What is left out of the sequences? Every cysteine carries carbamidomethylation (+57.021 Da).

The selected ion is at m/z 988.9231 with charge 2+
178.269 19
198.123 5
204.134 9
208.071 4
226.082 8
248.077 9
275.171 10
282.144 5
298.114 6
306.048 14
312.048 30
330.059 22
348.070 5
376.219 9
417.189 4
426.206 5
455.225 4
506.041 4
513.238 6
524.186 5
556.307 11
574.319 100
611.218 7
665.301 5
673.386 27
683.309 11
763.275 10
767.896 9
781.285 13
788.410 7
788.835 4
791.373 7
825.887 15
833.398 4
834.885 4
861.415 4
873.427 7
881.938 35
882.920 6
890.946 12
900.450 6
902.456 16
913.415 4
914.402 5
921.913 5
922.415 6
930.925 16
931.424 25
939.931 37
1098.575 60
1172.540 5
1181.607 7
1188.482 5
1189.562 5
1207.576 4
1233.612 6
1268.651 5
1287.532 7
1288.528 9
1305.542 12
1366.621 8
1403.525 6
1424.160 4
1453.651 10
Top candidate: NNS(+79.97)KSST(+79.97)PVNDVPTTAGK [more likely than not] / NNS(+79.97)KSS(+79.97)TPVNDVPTTAGK [less likely]
Localization is not certain.
Precursor neutral mass: 1975.832 Da
Peaks accounted for (best match):
y(2)+: 204.134
y(3)+: 275.171
y(4)+: 376.219
y(6)+: 574.319
y(7)+: 673.386
y(8)+: 788.410
y(9)+: 902.456
y(11)+: 1098.575
y(13)+: 1366.621
y(14)+: 1453.651
y(15)++: 791.373
b(4)+: 524.186
b(5)+: 611.218
b(12)+: 1403.525
y(6)-H2O+: 556.307
y(12)-H3PO4+: 1181.607
y(13)-H3PO4+: 1268.651
y(16)-H3PO4++: 825.887
y(17)-H3PO4++: 882.920
b(3)-H3PO4+: 298.114
b(4)-H3PO4+: 426.206
b(5)-H3PO4+: 513.238
b(7)-H3PO4+: 781.285
b(12)-H3PO4+: 1305.542
prec-H3PO4++: 939.931

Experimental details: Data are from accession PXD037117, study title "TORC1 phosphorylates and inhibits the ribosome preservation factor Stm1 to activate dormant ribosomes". The study's record names Saccharomyces cerevisiae and Homo sapiens. Experimental condition: extract: phosphopeptides (Fe(III)-IMAC enrichment). Run on Orbitrap Fusion Lumos.